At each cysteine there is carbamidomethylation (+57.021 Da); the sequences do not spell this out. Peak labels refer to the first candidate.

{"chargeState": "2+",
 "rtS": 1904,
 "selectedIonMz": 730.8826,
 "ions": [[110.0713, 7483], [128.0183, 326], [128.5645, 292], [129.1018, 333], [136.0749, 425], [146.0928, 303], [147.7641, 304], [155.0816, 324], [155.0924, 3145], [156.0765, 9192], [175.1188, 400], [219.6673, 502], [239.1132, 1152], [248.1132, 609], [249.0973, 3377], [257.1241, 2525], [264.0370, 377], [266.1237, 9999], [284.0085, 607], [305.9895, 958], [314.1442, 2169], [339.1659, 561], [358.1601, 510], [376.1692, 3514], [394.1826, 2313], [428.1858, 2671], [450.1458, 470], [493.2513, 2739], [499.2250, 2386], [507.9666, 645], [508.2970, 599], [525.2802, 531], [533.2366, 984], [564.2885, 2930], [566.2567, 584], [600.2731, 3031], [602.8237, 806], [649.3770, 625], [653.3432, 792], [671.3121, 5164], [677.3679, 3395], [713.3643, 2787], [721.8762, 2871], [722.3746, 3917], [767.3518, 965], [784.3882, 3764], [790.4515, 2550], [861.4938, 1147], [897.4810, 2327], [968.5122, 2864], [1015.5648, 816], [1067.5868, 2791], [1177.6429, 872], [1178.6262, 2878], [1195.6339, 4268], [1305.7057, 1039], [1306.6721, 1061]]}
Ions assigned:
- y1 +H, 156.0765
- y2 +T, 257.1241
- y3 +G, 314.1442
- y4 +N, 428.1858
- y5 +A, 499.2250
- y6 +T, 600.2731
- y7 +A, 671.3121
- y8 +L, 784.3882
- y9 +L, 897.4810
- y10 +A, 968.5122
- y11 +V, 1067.5868
- y12 +Q, 1195.6339
- b2 +HQ, 266.1237
- b3 +Q, 394.1826
- b4 +V, 493.2513
- b5 +A, 564.2885
- b6 +L, 677.3679
- b7 +L, 790.4515
- b8 +A, 861.4938
- b12(2+), 602.8237
- b13 +T, 1305.7057
- b13(2+), 653.3432
- y2-H2O, 239.1132
- y11-H2O(2+), 525.2802
- y12-H2O, 1177.6429
- y12-NH3, 1178.6262
- y13-NH3, 1306.6721
- b2-H2O, 248.1132
- b2-NH3, 249.0973
- b3-H2O, 376.1692
- b10-H2O, 1015.5648
- a6, 649.3770
- p-H2O(2+), 721.8762
- p-NH3(2+), 722.3746
- immonium H, 110.0713
Proposed sequence: HQQVALLATANGTH
Match confidence: 99%
Could also be: none
PTMs: none
Bonds covered: 12 of 13
Protein match: Zinc finger protein 76 (ZNF76, P36508)
Stretches of unproven order: H1-Q2

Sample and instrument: Sample organism: Homo sapiens. Method used for fragmentation: HCD.